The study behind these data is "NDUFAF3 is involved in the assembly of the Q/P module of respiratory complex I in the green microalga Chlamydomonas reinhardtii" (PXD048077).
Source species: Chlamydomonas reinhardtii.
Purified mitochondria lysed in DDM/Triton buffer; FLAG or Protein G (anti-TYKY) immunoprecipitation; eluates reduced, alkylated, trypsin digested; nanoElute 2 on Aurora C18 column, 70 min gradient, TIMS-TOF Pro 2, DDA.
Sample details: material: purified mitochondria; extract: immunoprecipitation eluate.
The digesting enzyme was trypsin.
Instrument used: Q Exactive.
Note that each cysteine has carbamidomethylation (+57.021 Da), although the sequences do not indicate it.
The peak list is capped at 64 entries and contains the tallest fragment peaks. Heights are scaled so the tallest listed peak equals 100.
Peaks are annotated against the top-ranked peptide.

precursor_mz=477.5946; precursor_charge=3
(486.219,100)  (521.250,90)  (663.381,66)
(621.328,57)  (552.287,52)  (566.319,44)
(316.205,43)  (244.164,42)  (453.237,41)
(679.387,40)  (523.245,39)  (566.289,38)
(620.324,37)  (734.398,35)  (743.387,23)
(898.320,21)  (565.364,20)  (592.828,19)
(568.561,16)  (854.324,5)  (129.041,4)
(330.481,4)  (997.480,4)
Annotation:
y5+	521.250
y6+	620.324
b4+	486.219
y11-H2O++	592.828
Top hit: DIQEVLLVGGMTR
Match confidence: very likely
Calculated mass: 1429.7599 Da; Share of listed intensity explained: 29%; Backbone bonds with an ion: 3 of 12; Source protein: Uncharacterized protein (CHLRE_09g393200v5, A0A2K3DDD4); Residues: 365-377; Taxon: Chlamydomonas reinhardtii; Precursor neutral mass: 1429.762 Da; Stretches of unproven order: D1-E4, V5-L7, G9-R13